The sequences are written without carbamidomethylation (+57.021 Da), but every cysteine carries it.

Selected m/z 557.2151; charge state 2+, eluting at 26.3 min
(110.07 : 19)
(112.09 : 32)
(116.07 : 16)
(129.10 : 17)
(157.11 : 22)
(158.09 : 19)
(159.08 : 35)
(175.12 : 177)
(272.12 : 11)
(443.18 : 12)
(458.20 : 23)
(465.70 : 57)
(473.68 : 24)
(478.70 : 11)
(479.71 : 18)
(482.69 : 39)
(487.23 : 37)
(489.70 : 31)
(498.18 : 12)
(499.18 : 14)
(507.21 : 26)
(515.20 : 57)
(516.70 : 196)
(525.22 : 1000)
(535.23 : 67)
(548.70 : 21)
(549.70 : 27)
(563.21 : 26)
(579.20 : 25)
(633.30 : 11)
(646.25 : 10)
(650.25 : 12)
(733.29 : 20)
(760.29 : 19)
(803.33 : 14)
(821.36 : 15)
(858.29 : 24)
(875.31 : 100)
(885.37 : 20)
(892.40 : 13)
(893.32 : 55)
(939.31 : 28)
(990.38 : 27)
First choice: RCM(+15.99)DMNDR
Assignment confidence: 90%
Mods: oxidation on M3
Formula: C39H68N16O16S3
Theoretical neutral mass: 1112.4161 Da
Backbone bonds with an ion: 3 of 7
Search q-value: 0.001
From protein: Formate--tetrahydrofolate ligase (fhs, A0A857DEV4)
Organism: Dehalobacter restrictus
Residues the ladder does not order: R1-M3, M5-D7
Annotation: imm R-NH3 112.09, y1-H2O 157.11, y1-NH3 158.09, y1 175.12, b4-CH4SO 515.20, precursor-CH4SO^2 525.22, y4 535.23, precursor-NH3^2 548.70, b4 579.20, b5-CH4SO 646.25, y5 650.25, y6-CH4SO 733.29, b6-CH4SO 760.29, b7-CH4SO 875.31, y7-CH4SO 893.32, b7 939.31

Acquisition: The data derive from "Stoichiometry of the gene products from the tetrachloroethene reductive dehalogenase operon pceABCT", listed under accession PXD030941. The analysed material came from Dehalobacter restrictus. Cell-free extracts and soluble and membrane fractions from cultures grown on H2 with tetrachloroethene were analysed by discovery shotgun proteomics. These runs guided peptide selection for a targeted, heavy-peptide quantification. The peptides come from proteins digested with trypsin. The instrument was Orbitrap Exploris 480, and the fragmentation method was HCD.